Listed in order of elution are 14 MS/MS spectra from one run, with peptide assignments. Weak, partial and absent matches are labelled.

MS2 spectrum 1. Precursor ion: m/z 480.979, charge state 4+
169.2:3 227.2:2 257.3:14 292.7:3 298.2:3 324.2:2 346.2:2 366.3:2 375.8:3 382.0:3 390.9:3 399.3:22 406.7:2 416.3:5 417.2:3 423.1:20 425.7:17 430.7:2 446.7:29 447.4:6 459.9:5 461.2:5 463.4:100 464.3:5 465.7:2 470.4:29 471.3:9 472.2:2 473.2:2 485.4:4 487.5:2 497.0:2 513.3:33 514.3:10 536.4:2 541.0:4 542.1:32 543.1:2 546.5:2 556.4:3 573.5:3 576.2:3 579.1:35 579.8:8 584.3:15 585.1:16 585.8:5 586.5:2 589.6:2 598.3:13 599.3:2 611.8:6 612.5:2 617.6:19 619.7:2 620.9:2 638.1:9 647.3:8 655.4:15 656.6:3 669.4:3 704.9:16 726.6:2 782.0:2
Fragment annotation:
b2 169.2
y5^2+ 257.3
y6^2+ 292.7
b3 298.2
b6^2+ 324.2
b11^3+ or y4-NH3 399.3
y4 416.3
y13^3+ 425.7
b13^3+ 446.7
b14^3+ 470.4
y5 513.3
y5 isotope 514.3
y16^3+ 542.1
y6 584.3
y17^3+ 585.1
b11^2+ 598.3
y18^3+ 617.6
y13^2+ 638.1
b6 647.3
y7 655.4
y7 isotope 656.6
b13^2+ 669.4
b14^2+ 704.9
Proposed peptide: APEPDHPGEQHAAAPGSPR [very high]

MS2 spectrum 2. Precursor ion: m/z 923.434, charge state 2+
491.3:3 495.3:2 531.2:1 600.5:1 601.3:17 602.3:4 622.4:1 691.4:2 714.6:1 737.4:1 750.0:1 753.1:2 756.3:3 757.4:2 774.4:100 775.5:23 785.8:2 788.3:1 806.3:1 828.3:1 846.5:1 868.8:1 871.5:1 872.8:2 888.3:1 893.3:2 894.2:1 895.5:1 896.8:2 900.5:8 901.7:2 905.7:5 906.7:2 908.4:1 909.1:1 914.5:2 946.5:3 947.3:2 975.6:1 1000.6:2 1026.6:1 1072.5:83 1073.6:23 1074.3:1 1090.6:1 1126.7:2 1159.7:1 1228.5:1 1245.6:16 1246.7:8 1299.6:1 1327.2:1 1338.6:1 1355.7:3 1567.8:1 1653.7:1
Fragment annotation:
y4 491.3
b5 601.3
y7-H2O 756.3
y7 774.4
y7 isotope 775.5
b8 900.5
b8 isotope 901.7
y9 946.5
b10 1072.5
b10 isotope 1073.6
y12 1245.6
y12 isotope 1246.7
b13 1355.7
Proposed peptide: LRSEDGIEGDPGETQSR [high]

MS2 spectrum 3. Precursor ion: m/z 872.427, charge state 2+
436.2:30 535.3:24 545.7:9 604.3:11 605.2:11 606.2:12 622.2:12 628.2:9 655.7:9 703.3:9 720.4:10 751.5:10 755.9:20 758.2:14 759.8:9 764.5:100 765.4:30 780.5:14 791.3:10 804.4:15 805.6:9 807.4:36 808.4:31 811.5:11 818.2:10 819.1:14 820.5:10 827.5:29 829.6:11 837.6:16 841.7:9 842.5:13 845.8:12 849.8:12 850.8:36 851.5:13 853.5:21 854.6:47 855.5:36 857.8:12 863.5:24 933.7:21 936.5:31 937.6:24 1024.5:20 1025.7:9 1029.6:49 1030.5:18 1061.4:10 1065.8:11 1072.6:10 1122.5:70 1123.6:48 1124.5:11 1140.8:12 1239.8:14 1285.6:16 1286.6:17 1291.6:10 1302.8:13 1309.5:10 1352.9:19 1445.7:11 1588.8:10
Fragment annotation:
y5 604.3
y6 703.3
y13^2+ 764.5
y7 804.4
y7 isotope 805.6
b7 811.5
precursor-H2O^2+ 863.5
y8 933.7
b9-NH3 1024.5
y9-NH3 1072.6
b10-H2O 1122.5
b10-H2O isotope 1123.6
b11 1239.8
b12 1352.9
Proposed peptide: SEHATERETVVLGC[+57.0215]R [very high]

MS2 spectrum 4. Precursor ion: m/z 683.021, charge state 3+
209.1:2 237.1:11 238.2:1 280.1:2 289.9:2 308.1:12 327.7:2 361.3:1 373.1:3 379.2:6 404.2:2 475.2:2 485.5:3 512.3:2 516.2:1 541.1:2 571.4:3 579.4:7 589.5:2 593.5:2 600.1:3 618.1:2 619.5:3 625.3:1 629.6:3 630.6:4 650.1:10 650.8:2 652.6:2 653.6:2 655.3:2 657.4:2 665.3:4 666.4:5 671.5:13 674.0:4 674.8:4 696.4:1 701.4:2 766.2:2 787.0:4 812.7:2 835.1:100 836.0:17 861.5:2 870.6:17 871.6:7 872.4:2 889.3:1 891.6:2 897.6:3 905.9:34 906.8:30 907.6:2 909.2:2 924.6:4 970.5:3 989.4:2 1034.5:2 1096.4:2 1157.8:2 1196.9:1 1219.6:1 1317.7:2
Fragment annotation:
b2 237.1
b3 308.1
b4 379.2
y10^2+ 579.4
y18^3+ or b13-H2O^2+ 650.1
y15^2+ 835.1
y16-H2O^2+ 861.5
y16^2+ 870.6
y17^2+ 905.9
y10 1157.8
Proposed peptide: VHAAPPSETPAEESKEIVR [high]

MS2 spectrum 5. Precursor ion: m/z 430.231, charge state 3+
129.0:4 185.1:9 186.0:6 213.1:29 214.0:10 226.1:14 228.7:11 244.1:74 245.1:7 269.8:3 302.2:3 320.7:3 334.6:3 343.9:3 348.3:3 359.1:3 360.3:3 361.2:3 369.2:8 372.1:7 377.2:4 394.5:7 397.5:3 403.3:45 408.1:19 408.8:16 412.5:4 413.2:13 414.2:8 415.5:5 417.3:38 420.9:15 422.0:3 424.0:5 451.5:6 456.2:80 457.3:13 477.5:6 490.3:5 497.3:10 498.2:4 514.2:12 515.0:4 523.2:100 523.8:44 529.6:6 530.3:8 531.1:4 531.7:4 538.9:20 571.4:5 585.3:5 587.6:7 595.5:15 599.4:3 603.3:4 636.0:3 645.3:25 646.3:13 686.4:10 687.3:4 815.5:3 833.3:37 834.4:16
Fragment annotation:
y1-H2O 129.0
a2 185.1
b2 213.1
y2-H2O 226.1
y4^2+ 228.7
y2 244.1
y5^2+ 302.2
y3 359.1
b7-H2O^2+ 408.1
b7^2+ 417.3
y4 456.2
y4 isotope 457.3
b9-H2O^2+ 514.2
b9^2+ 523.2
y9^2+ 538.9
b5 585.3
y10^2+ 595.5
y5 603.3
b6 686.4
b6 isotope 687.3
b7 833.3
b7 isotope 834.4
Proposed peptide: VLKEDTFPDPK [very high]

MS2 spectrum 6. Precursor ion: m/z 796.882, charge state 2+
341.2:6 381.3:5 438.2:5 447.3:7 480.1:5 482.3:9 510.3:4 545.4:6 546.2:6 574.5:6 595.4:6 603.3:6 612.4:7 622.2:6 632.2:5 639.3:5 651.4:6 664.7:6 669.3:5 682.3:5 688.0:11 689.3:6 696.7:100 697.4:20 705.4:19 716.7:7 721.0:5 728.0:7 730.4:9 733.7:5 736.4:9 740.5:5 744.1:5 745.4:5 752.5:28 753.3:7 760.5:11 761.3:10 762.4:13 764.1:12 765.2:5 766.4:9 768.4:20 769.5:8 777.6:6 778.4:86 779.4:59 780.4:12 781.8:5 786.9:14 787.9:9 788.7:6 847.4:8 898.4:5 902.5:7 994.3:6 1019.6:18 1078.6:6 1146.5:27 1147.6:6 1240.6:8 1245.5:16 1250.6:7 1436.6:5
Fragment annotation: none
Proposed peptide: no confident match

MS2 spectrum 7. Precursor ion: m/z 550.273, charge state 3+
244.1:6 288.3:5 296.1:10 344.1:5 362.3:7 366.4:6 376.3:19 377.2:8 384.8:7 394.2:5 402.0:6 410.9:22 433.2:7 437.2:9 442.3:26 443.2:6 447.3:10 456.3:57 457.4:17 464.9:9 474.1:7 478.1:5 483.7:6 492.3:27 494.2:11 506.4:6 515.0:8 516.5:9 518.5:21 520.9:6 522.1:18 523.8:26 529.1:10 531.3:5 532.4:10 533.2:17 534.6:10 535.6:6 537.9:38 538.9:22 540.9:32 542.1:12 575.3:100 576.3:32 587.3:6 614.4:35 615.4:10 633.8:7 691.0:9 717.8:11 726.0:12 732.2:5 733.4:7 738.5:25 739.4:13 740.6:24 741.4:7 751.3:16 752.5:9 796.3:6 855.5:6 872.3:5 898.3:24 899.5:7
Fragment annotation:
b3-NH3 296.1
b7^2+ 376.3
b4-H2O 394.2
b8-H2O^2+ 447.3
b8^2+ 456.3
y4 478.1
y8^2+ 518.5
b9^2+ 537.9
y5 575.3
y5 isotope 576.3
b6 614.4
b6 isotope 615.4
b7-H2O 733.4
b7 751.3
b7 isotope 752.5
y7 898.3
y7 isotope 899.5
Proposed peptide: RGVVSDHC[+57.0215]YPFVGR [high]

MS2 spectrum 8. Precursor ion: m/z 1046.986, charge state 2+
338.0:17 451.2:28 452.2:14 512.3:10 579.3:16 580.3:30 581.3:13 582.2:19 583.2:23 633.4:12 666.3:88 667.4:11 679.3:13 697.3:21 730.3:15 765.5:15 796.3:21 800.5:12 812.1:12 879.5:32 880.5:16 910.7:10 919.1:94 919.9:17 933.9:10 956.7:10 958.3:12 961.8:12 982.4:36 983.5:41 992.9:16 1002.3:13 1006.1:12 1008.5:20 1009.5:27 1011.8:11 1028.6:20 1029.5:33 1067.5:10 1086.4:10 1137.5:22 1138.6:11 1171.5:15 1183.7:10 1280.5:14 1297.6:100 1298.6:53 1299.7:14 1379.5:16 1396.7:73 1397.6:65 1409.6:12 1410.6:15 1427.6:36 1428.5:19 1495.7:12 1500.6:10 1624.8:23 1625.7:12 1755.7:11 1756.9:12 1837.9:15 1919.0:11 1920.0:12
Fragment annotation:
b6-H2O or y3 451.2
y4 579.3
b7-H2O 580.3
b7-H2O isotope 581.3
y5 666.3
y5 isotope 667.4
b8-H2O 679.3
b8 697.3
y6 765.5
b9 796.3
y7 879.5
y7 isotope 880.5
y15^2+ 919.1
y8 1008.5
b11-H2O 1067.5
y9 1137.5
y9 isotope 1138.6
y10 1297.6
y10 isotope 1298.6
y11 1396.7
y11 isotope 1397.6
b14-H2O 1409.6
b14-NH3 1410.6
b14 1427.6
b14 isotope 1428.5
y12 1495.7
y13 1624.8
b17 1755.7
b18 1919.0
b18 isotope 1920.0
Proposed peptide: AGGAPDEVVC[+57.0215]EENVSQIYR [very high]

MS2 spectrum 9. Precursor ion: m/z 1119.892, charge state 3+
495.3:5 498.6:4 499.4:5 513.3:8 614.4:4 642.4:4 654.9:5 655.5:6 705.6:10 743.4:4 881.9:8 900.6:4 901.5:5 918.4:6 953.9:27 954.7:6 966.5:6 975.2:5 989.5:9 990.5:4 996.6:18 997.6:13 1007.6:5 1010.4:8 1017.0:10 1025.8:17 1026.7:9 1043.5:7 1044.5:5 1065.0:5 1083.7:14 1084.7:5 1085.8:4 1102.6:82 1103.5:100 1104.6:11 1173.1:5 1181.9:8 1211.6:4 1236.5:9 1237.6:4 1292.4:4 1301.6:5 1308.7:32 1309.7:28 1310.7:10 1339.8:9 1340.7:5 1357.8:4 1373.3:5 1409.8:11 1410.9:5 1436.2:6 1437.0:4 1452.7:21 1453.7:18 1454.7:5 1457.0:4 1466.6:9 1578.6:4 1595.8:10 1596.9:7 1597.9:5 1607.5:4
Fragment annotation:
y5 499.4
y6 614.4
y13^2+ 654.9
y14^2+ 705.6
y7 743.4
b16^2+ 881.9
b17-H2O^2+ 901.5
y19^2+ 953.9
b18^2+ 975.2
y10 996.6
y10 isotope 997.6
b19^2+ 1025.8
b9 1043.5
b9 isotope 1044.5
y11 1083.7
y11 isotope 1084.7
b22^2+ 1181.9
y24^2+ 1236.5
y13 1308.7
y13 isotope 1309.7
b12 1339.8
b12 isotope 1340.7
y14 1409.8
y14 isotope 1410.9
y28^2+ 1436.2
b13 1452.7
b13 isotope 1453.7
y16 1595.8
y16 isotope 1596.9
Proposed peptide: NENEGTLERPAQLPNVGETPQSPGVEDAPIAK [high]

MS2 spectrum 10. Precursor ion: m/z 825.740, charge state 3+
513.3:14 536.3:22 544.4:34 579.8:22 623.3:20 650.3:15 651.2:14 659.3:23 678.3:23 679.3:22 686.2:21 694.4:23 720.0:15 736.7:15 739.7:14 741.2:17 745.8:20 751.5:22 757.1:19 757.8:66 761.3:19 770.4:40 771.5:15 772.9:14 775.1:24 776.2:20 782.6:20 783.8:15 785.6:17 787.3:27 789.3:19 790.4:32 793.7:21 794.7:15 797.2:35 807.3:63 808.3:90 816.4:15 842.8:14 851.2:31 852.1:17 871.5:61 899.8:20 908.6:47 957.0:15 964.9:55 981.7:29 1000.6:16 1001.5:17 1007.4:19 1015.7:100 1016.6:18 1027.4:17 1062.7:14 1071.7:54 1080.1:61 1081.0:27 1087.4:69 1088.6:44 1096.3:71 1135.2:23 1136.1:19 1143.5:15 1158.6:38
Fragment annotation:
y5 536.3
y10^2+ 544.4
y11^2+ 579.8
y6 623.3
b12^2+ 659.3
y14^2+ 736.7
y7 770.4
y7 isotope 771.5
y16^2+ 851.2
y8 871.5
y17^2+ 908.6
y18^2+ 964.9
y9 1000.6
y19^2+ 1015.7
y20^2+ 1080.1
y10 1087.4
y11 1158.6
Proposed peptide: STQETIDKTANQASETFSGFGKK [very high]

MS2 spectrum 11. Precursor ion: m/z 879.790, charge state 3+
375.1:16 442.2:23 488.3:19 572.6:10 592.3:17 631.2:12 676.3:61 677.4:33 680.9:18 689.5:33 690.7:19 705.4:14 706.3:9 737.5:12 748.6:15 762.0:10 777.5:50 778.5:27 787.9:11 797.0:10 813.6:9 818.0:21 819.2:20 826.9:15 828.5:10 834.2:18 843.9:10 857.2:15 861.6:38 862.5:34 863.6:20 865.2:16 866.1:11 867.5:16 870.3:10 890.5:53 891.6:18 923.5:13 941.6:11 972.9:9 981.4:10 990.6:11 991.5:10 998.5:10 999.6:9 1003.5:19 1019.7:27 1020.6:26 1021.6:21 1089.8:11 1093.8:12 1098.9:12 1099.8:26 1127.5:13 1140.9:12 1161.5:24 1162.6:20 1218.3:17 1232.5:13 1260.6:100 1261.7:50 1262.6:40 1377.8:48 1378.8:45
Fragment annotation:
y4 442.2
y6 676.3
y6 isotope 677.4
y12^2+ 689.5
y7 777.5
y7 isotope 778.5
b14^2+ 818.0
y8 890.5
y8 isotope 891.6
b17^2+ or b9-NH3 981.4
b9 998.5
y9 1003.5
b10 1161.5
b10 isotope 1162.6
b11 1260.6
b11 isotope 1261.7
y12 1377.8
y12 isotope 1378.8
Proposed peptide: VRDQQGQEGYVPYNILTPHPGLR [high]

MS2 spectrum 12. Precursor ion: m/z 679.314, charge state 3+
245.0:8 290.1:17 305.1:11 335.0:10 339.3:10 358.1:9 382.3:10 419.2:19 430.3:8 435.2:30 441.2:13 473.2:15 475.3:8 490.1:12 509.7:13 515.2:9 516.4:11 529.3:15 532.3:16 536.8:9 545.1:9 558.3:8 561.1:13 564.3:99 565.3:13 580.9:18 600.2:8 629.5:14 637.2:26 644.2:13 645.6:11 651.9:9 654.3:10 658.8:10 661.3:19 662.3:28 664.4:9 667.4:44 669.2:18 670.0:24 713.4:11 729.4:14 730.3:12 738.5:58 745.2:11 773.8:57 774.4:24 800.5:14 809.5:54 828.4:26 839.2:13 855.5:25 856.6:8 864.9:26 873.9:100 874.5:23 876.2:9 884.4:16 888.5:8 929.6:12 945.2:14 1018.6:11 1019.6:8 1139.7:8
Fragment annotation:
b2 290.1
b3 419.2
y4 475.3
b4 490.1
b10^2+ or y8^2+ 509.7
y5 532.3
y10^2+ 580.9
b6-H2O 644.2
b6 662.3
y6 669.2
y13^2+ 738.5
y14^2+ 773.8
y15^2+ 809.5
y7 855.5
y7 isotope 856.6
y16^2+ 873.9
Proposed peptide: C[+57.0215]EEAATTIAAYWHGTQAR [very high]

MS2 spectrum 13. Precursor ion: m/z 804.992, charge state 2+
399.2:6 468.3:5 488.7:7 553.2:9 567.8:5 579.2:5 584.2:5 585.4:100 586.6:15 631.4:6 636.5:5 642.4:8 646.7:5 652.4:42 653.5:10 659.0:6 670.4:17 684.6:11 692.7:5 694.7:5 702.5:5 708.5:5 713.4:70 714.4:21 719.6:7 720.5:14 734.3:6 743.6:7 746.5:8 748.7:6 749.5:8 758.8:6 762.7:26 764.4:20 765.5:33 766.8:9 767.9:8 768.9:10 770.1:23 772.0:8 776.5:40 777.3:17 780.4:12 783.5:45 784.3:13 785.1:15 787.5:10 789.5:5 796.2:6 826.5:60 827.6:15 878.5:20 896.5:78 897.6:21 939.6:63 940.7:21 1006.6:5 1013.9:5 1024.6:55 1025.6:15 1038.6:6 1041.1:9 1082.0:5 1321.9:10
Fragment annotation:
b4 399.2
b6-H2O 553.2
y5 585.4
y5 isotope 586.6
a7 642.4
b7-H2O 652.4
b7-H2O isotope 653.5
b7 670.4
y6 713.4
y6 isotope 714.4
b8-H2O 765.5
b8 783.5
precursor-H2O^2+ 796.2
y7 826.5
y7 isotope 827.6
b9-H2O 878.5
b9 896.5
b9 isotope 897.6
y8 939.6
y8 isotope 940.7
b10-H2O 1006.6
b10 1024.6
b10 isotope 1025.6
y9 1038.6
b13 1321.9
Proposed peptide: AVEVATVLIQPTVLR [very high]

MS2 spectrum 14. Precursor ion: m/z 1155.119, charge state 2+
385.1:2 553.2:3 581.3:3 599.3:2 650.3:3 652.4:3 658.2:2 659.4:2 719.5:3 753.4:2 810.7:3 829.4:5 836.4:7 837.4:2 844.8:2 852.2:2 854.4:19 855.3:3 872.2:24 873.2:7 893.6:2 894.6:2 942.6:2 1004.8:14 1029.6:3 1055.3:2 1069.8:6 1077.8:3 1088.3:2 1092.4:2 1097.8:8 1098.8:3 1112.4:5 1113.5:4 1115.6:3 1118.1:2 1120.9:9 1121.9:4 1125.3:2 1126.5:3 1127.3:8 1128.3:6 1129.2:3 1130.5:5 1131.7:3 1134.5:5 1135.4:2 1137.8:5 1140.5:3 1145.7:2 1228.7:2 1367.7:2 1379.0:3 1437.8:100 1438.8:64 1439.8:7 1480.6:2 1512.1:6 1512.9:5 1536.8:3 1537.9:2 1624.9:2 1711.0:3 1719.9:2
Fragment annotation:
b6-H2O 581.3
b6 599.3
y6 659.4
y14^2+ 719.5
y8 829.4
b9-H2O 854.4
b9-H2O isotope 855.3
b9 872.2
b9 isotope 873.2
y9 942.6
y20^2+ 1004.8
y10 1029.6
y11 1130.5
y11 isotope 1131.7
b14 1367.7
y14 1437.8
y14 isotope 1438.8
b15 1480.6
y15 1536.8
y17 1711.0
Proposed peptide: TAEPAESSVPPITSIGIDNLGLK [high]

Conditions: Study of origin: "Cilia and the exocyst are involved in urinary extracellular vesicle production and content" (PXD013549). The sample was taken from Canis lupus familiaris. Enzymatic digestion was performed using trypsin. The instrument used was LTQ Orbitrap Elite. MS2 resolution: low (0.5 m/z tolerance).